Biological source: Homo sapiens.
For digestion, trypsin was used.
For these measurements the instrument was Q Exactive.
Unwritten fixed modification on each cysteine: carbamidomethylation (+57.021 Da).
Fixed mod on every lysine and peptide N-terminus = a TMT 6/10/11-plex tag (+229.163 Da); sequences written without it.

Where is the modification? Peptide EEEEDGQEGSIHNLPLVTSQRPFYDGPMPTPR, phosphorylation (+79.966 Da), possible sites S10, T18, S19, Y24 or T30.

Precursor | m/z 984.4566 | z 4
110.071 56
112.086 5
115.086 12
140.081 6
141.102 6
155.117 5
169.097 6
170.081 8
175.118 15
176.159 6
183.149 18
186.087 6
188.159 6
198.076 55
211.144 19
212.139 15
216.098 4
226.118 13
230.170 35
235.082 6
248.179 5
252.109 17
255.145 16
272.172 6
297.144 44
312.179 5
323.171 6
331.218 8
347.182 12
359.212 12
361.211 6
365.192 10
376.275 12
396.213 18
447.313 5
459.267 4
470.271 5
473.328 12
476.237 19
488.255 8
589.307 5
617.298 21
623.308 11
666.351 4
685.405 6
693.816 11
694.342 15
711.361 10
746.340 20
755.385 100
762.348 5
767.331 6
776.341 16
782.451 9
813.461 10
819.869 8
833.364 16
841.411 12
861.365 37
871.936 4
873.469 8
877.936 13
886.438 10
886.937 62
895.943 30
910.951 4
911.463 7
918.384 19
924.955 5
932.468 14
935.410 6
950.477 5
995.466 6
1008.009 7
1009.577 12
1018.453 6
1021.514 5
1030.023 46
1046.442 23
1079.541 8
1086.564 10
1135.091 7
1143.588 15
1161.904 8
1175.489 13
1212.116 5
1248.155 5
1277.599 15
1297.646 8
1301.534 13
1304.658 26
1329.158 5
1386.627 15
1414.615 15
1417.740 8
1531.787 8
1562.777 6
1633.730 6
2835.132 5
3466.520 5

With the modification at S10, the peptide reads EEEEDGQEGS[+79.9663]IHNLPLVTSQRPFYDGPMPTPR. The assignment to S10 agrees with y18++ at 1030.023, y19++ at 1086.564 and y20++ at 1143.588, while the assignment to T18 does not. What is seen for y18++ at 1030.023, y19++ at 1086.564 and y20++ at 1143.588 fits S10 and does not fit S19. Fits S10, not Y24: y18++ at 1030.023, y20++ at 1143.588 and y11 at 1277.599.

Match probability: 99%
Ions assigned: 110.071 -> imm. H, 112.086 -> imm. R-NH3, 175.118 -> y1, 230.170 -> whole tag, 255.145 -> y2-NH3, 272.172 -> y2, 331.218 -> a1, 359.212 -> b1, 365.192 -> internal IHN, 470.271 -> y4, 488.255 -> b2, 589.307 -> a3, 617.298 -> b3, 746.340 -> b4, 755.385 -> y7, 776.341 -> b12-H3PO4++, 833.364 -> b13-H3PO4++, 861.365 -> b5, 918.384 -> b6, 924.955 -> y16++, 1018.453 -> a7, 1021.514 -> y18-NH3++, 1030.023 -> y18++, 1046.442 -> b7, 1086.564 -> y19++, 1143.588 -> y20++, 1175.489 -> b8, 1212.116 -> y21++, 1277.599 -> y11, 1301.534 -> b10-H3PO4, 1329.158 -> b22-H3PO4++, 1414.615 -> b11-H3PO4